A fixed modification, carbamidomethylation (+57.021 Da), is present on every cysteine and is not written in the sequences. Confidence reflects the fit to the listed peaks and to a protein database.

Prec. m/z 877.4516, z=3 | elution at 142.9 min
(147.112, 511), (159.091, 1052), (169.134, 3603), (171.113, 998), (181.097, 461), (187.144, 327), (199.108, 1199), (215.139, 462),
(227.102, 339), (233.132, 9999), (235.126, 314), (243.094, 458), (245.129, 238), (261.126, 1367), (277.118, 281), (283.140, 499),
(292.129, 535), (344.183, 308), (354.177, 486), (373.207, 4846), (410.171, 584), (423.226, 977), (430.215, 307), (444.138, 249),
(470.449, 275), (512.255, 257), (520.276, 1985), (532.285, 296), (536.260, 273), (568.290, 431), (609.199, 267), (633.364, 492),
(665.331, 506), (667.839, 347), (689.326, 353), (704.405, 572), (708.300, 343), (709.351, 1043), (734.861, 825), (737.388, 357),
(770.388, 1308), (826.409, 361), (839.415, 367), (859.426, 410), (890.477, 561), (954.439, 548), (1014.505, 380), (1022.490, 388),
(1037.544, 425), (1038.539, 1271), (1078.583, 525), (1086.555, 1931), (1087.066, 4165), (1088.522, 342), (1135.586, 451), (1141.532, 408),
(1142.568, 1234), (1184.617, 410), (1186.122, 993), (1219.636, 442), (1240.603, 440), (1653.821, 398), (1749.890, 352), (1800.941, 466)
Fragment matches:
| m/z | ion |
|---|---|
| 147.112 | y1 +K |
| 373.207 | y3 +PE |
| 520.276 | y4 +F |
| 633.364 | y5 +L |
| 890.477 | y7 +WA |
| 1037.544 | y8 +F |
| 1749.890 | y14 |
| 1086.555 | y18++ |
| 261.126 | b2 +M[Oxidation]L |
| 233.132 | a2 |
| 171.113 | LG internal |
| 181.097 | PT-H2O internal |
| 199.108 | PT internal |
| 227.102 | PE internal |
| 245.129 | FP internal |
| 423.226 | PPLD internal |
| 689.326 | PPLDHE internal |
| 159.091 | imm(W) |
| 1087.066 | y18++ isotope |
Best match: M[Oxidation]LPTPPLDHELGYLFWALFPEK 90%
Modifications: oxidation on M1 | Molecular formula: C128H184N26O32S | Theoretical neutral mass: 2629.3291 Da | Intensity explained: 56% | Backbone bonds with an ion: 9 of 21 | Order taken from the database: M1-L2, P3-T4, P5-D8, H9-L14, W16-A17, P20-E21

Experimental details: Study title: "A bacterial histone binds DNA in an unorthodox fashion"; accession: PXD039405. Experimental condition: organism: Bdellovibrio bacteriovorus; material: cells; extract: whole cell extract; method: Q Exactive, HCD, 120 min gradient. Digest: trypsin. The technique used to fragment the peptides was HCD.